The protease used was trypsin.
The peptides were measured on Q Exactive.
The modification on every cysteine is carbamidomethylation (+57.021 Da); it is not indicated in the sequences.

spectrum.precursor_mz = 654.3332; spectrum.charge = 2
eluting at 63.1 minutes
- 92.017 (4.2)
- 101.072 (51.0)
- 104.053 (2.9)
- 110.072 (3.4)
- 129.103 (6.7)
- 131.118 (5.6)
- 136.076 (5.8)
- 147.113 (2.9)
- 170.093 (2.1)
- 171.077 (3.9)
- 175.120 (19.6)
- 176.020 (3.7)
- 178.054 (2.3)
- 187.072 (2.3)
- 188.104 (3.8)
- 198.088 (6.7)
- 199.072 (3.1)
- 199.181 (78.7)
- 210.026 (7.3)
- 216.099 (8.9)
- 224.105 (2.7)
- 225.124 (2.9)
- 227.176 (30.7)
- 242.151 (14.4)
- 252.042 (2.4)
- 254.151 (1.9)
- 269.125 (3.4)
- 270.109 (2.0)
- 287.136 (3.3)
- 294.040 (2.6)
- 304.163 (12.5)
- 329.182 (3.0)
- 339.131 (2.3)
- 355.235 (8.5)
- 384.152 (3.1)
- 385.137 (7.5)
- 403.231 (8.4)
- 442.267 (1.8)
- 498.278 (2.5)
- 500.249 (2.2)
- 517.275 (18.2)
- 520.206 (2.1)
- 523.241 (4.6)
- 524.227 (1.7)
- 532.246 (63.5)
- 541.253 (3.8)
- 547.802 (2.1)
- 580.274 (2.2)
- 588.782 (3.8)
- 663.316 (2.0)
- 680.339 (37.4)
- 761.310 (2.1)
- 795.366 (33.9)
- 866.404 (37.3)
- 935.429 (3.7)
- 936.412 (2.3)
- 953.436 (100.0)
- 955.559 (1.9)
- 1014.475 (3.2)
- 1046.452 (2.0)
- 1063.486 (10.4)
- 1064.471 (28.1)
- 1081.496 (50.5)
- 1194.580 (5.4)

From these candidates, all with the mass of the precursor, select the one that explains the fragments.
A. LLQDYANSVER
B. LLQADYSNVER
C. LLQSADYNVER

C, LLQSADYNVER.

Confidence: 99%
Interpreted peaks: 953.436 (y8); 199.181 (a2); 532.246 (y9-H2O 2+); 101.072 (Imm-Q); 1081.496 (y9); 680.339 (y5); 866.404 (y7); 795.366 (y6); 227.176 (b2); 1064.471 (y9-NH3); 175.120 (y1); 517.275 (y4); 242.151 (int. LQ); 304.163 (y2); 1063.486 (y9-H2O); 216.099 (int. QS); 355.235 (b3); 403.231 (y3); 198.088 (int. QS-H2O); 136.076 (Imm-Y); 1194.580 (y10); 541.253 (y9 2+); 188.104 (int. QS-CO); 935.429 (y8-H2O); 287.136 (y2-NH3); 329.182 (int. LQS); 936.412 (y8-NH3); 187.072 (int. AD); 500.249 (y4-NH3); 663.316 (y5-NH3); 442.267 (b4)